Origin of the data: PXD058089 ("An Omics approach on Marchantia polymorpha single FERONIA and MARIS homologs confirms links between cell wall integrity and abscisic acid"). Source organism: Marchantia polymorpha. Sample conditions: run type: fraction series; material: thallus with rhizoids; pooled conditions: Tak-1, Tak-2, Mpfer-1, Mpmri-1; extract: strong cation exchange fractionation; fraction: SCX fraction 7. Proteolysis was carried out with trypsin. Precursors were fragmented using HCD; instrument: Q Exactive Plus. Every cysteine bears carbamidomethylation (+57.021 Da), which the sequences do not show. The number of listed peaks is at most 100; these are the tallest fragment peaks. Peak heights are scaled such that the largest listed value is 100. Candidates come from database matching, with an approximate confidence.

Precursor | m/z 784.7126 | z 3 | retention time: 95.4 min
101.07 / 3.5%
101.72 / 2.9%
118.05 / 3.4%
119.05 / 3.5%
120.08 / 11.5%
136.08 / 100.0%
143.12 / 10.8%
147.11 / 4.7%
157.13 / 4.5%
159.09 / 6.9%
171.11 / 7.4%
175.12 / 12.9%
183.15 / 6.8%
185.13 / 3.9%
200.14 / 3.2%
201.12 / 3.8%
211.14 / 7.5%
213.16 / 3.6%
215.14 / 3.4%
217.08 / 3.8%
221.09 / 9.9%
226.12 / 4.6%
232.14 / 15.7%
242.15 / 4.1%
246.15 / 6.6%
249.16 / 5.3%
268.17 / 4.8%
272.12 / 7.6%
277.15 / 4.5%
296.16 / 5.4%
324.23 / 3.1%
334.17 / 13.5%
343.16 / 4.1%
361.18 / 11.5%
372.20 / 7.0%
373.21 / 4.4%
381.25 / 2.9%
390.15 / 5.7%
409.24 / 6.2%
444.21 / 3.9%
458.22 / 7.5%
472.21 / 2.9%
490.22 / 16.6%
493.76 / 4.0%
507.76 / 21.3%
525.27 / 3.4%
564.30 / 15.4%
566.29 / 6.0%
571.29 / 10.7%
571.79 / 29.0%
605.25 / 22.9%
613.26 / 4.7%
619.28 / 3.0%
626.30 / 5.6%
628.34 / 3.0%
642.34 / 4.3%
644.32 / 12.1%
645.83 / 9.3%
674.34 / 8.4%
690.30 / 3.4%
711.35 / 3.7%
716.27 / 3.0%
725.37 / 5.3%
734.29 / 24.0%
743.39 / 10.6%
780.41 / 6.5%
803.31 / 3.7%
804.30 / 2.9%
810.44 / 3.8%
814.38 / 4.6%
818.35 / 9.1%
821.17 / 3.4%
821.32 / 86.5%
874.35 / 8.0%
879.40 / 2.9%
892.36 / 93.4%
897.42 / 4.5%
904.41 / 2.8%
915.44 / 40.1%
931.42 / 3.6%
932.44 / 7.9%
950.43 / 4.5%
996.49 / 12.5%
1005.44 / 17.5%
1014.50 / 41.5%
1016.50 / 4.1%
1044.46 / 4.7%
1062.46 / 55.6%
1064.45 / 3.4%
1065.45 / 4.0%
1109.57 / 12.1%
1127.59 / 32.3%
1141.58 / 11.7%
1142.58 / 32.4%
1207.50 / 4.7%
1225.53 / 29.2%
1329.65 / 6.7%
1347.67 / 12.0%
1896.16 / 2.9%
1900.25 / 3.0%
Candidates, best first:
* TPSGTSIVGDVLYGIASEDEEGR, probability 0.98
Molecular formula: C99H158N26O40
Intensity explained: 68%
Bonds covered: 17 of 22
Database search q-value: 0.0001
Order taken from the database: T1-G4, S6-I7, G9-D10
Peak assignments:
Y immonium: 136.08
internal IA-CO: 157.13
a2: 171.11
y1: 175.12
internal IA: 185.13
internal SI: 201.12
internal IV: 213.16
internal SE: 217.08
internal YG: 221.09
y2: 232.14
internal GIA: 242.15
internal LY-CO: 249.16
internal VGD: 272.12
internal LY: 277.15
internal LYG: 334.17
b4: 343.16
y3: 361.18
b5: 444.21
y4-H2O: 472.21
y4: 490.22
y5: 605.25
y11++: 613.26
b7: 644.32
y6-H2O: 716.27
b8-H2O: 725.37
y6: 734.29
b8: 743.39
y7-H2O: 803.31
y7-NH3: 804.30
y7: 821.32
y8-H2O: 874.35
y8: 892.36
b10-H2O: 897.42
b10: 915.44
b11-H2O: 996.49
y9: 1005.44
b11: 1014.50
y10-H2O: 1044.46
y10: 1062.46
b12-H2O: 1109.57
b12: 1127.59
y11: 1225.53
b14-H2O: 1329.65
b14: 1347.67